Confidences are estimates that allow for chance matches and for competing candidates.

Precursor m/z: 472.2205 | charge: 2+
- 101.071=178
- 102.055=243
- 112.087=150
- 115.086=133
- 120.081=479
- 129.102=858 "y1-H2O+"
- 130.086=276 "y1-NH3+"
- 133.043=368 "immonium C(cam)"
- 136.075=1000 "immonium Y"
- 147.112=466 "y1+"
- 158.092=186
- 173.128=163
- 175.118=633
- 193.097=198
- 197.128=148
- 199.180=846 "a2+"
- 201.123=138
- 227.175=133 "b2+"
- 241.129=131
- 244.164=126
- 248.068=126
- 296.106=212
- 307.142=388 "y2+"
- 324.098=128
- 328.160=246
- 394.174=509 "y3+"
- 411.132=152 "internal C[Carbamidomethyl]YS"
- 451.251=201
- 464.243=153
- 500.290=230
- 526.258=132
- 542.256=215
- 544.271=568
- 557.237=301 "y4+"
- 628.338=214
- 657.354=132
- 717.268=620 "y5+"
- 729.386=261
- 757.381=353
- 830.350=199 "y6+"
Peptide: LLC[Carbamidomethyl]YSC[Carbamidomethyl]K - 0.99
Formula: C40H66N10O12S2
Error: -4.1 ppm
Bonds covered: 6 of 6
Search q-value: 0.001
From protein: Prostate stem cell antigen (PSCA, O43653)
Location: 12-18
Protein's organism: Homo sapiens
Precursor neutral mass: 942.426 Da
Stretches of unproven order: none

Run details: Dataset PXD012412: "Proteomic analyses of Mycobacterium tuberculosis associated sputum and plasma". The study's record names Mycobacterium tuberculosis and Homo sapiens. Conditions of this sample: extract: FASP tryptic digest. The enzyme used for digestion was trypsin. Fragmentation was carried out by HCD, with Q Exactive as the instrument.